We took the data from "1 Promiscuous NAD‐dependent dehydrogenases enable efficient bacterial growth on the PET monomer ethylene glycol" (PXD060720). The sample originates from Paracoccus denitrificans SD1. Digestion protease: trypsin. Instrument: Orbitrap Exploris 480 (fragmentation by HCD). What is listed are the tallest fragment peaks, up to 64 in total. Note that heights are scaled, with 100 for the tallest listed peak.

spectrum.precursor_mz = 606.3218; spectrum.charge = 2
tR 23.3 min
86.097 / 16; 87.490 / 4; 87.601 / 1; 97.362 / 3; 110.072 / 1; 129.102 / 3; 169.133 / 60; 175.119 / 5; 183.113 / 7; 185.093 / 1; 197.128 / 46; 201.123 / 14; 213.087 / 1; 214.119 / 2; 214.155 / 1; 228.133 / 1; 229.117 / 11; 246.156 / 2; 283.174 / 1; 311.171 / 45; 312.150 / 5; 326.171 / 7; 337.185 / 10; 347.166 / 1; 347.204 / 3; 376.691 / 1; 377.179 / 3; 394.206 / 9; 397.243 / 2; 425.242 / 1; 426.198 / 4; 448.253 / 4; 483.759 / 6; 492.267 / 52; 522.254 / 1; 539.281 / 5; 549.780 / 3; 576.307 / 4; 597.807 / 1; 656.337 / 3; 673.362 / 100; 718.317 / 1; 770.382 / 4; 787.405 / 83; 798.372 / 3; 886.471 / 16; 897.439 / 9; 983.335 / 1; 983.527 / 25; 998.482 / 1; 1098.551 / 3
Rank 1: LDPVNPQTTAR
Certainty: firm, 99%
Elemental formula: C51H86N16O18
Precursor error: -1.3 ppm
Matched intensity: 92%
Bond coverage: 10 of 10
Protein match: Aminopeptidase N (Pden_4053, A1B9C5)
Position in protein: 789-799
Species: Paracoccus denitrificans
Observed mass: 1210.629 Da
Fragment matches:
| m/z | ion |
|---|---|
| 86.097 | imm(L/I) |
| 169.133 | internal PV-CO |
| 175.119 | y1+ |
| 185.093 | internal DP-CO |
| 197.128 | internal PV |
| 201.123 | a2+ |
| 213.087 | internal DP |
| 214.119 | internal VN |
| 229.117 | b2+ |
| 246.156 | y2+ |
| 311.171 | internal PVN |
| 326.171 | b3+ |
| 337.185 | y6++ |
| 347.204 | y3+ |
| 394.206 | y7++ |
| 397.243 | a4+ |
| 425.242 | b4+ |
| 426.198 | internal DPVN |
| 448.253 | y4+ |
| 483.759 | y9-NH3++ |
| 492.267 | y9++ |
| 522.254 | b5-NH3+ |
| 539.281 | b5+ |
| 549.780 | y10++ |
| 576.307 | y5+ |
| 597.807 | prec-NH3++ |
| 656.337 | y6-NH3+ |
| 673.362 | y6+ |
| 770.382 | y7-NH3+ |
| 787.405 | y7+ |
| 886.471 | y8+ |
| 983.527 | y9+ |
| 1098.551 | y10+ |